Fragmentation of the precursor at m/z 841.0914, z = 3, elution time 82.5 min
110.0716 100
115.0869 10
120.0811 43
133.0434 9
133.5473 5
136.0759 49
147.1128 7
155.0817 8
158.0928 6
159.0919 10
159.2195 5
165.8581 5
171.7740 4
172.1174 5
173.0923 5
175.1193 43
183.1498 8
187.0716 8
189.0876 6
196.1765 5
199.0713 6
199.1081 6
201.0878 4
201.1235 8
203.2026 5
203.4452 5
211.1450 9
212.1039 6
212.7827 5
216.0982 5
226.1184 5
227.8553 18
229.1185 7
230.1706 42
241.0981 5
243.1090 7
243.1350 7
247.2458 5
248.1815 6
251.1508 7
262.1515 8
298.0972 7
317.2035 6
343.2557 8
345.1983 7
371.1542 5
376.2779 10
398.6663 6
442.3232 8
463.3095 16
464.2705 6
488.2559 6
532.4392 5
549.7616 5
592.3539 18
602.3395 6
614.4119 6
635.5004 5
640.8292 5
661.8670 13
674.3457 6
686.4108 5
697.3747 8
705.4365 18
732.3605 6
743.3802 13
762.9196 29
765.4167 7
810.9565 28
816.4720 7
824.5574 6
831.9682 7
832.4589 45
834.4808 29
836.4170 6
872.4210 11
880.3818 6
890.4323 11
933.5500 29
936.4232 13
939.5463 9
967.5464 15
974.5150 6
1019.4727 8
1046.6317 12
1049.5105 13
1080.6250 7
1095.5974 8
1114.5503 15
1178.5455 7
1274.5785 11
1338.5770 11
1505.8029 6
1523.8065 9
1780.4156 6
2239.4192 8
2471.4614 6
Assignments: 376.2779 = y1 +K[+229.1629] | 463.3095 = y2 +S | 592.3539 = y3 +E | 705.4365 = y4 +L | 834.4808 = y5 +E | 933.5500 = y6 +V | 1046.6317 = y7 +L | 345.1983 = b1 +[+229.1629]-D | 936.4232 = b6 | 1049.5105 = b7 +L | 1178.5455 = b8 +E | 1338.5770 = b9 +C[+57.0215] | 816.4720 = y5-18 | 674.3457 = b4-18 | 743.3802 = b5-64 | 872.4210 = b6-64 | 1114.5503 = b8-64 | 1274.5785 = b9-64 | 317.2035 = a1 | 110.0716 = Imm-H | 133.0434 = Imm-C(cam) | 230.1706 = intact tag
Best hit: [+229.1629]-DM[+15.9949]SIDELEC[+57.0215]HLVELESK[+229.1629]
Reliability: almost certain, 99%
Monoisotopic mass: 2520.2493 Da; Bonds covered: 12 of 16; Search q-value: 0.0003; Residues the ladder does not order: M2-E6

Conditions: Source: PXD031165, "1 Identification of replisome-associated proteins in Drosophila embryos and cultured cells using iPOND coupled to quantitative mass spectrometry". Organism(s): Drosophila melanogaster. Sample conditions: extract: iPOND streptavidin pull-down of EdU-labelled nascent chromatin; multiplexed conditions: EdU pulse and thymidine chase replicates. Protein cleavage by trypsin. The data were collected using HCD fragmentation.